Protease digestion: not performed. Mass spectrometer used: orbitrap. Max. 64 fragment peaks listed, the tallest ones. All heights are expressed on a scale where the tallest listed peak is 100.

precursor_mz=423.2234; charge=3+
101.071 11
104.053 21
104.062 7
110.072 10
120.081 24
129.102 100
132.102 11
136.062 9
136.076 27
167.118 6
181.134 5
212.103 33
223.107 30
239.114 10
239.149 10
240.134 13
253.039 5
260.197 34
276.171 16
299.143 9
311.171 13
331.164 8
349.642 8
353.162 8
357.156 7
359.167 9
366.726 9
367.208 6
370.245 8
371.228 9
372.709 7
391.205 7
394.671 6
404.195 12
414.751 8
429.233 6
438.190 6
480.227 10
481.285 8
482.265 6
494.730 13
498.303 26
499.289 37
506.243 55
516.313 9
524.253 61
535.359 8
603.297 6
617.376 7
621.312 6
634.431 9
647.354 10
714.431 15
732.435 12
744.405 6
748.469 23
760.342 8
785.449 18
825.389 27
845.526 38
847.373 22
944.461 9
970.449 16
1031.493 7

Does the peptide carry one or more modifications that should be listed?
No.

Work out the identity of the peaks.
101.071 (Imm-Q); 104.053 (Imm-M); 132.102 (y1); 136.076 (Imm-Y); 212.103 (b3(2+)); 260.197 (y2); 357.156 (int PMQ); 370.245 (y3-18); 371.228 (y3-17); 372.709 (y6(2+)); 498.303 (y4-18); 499.289 (y4-17); 506.243 (b4-18); 516.313 (y4); 524.253 (b4); 603.297 (b5-18); 621.312 (b5); 647.354 (y5); 744.405 (y6)

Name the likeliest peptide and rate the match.
1) KYMTPMQQKL, probability 99%

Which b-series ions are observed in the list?
b3, b4 and b5.